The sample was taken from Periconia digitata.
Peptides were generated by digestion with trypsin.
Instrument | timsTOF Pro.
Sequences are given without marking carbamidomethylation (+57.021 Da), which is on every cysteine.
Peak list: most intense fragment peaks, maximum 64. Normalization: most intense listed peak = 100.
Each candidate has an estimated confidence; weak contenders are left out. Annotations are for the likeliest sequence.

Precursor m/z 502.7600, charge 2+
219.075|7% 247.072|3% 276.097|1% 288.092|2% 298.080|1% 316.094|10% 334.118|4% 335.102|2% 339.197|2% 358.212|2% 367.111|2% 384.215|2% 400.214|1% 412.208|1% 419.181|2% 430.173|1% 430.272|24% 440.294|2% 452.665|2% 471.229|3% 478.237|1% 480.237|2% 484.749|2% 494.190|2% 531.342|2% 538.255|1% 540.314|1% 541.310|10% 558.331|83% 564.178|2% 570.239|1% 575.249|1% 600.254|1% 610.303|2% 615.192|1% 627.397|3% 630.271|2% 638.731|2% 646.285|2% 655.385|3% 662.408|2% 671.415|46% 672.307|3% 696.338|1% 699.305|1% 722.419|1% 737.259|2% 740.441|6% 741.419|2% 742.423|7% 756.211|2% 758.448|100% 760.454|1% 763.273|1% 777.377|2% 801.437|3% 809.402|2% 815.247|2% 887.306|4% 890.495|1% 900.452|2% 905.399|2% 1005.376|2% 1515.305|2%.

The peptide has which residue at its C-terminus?
Residue: arginine (R).

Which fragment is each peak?
219.075 = a2, 247.072 = b2, 316.094 = b3-H2O, 400.214 = SIQA internal, 430.272 = y4, 541.310 = y5-NH3, 558.331 = y5, 575.249 = b5, 646.285 = b6, 671.415 = y6, 699.305 = b7-H2O, 740.441 = y7-H2O, 741.419 = y7-NH3, 758.448 = y7

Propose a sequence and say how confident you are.
DMSIQAALR - firm

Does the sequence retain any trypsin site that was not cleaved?
There are none.

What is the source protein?
CBS-domain-containing protein (PDIGIT_LOCUS11609, A0A9W4XUU2), residues 340 to 348.

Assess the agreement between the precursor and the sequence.
The calculated value is m/z 502.7633, and the resulting error is -6.6 ppm.

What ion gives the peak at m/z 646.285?
m/z 646.285 is b6: the first 6 residues (DMSIQA), charge 1+.